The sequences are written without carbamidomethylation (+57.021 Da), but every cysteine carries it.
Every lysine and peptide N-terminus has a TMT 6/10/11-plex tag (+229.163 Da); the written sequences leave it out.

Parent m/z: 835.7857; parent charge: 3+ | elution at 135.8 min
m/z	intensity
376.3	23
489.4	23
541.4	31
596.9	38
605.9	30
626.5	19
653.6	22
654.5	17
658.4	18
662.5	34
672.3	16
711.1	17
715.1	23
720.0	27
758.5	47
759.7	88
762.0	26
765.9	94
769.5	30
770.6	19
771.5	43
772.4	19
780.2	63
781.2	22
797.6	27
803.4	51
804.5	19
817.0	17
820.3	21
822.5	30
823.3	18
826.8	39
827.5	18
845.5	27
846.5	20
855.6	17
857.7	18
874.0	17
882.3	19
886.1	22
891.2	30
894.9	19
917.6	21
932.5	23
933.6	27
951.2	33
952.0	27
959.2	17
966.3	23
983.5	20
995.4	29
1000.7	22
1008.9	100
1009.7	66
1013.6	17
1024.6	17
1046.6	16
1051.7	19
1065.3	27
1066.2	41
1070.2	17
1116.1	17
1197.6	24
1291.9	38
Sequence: VDIDVPDVDVQGPDWHLK (medium, 70%); else VDIDVPDVN(+0.98)VQGPDWHLK (very low, 5%)
Peak labels, assuming the first: y1 = 376.3, y2 = 489.4, y7²⁺ = 541.4, y3 = 626.5, b4 = 672.3, y11²⁺ = 762.0, b5 = 771.5, b5+i = 772.4, y14²⁺ = 917.6, b7 = 983.5, b16²⁺ = 1008.9, y6 = 1024.6, b9 = 1197.6

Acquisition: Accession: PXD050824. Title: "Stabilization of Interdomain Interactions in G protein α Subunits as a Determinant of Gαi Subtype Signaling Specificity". Source organism: Homo sapiens. The digesting enzyme was trypsin. Instrument: Orbitrap Fusion, CID. The fragment scans are low resolution (about ±0.5 m/z).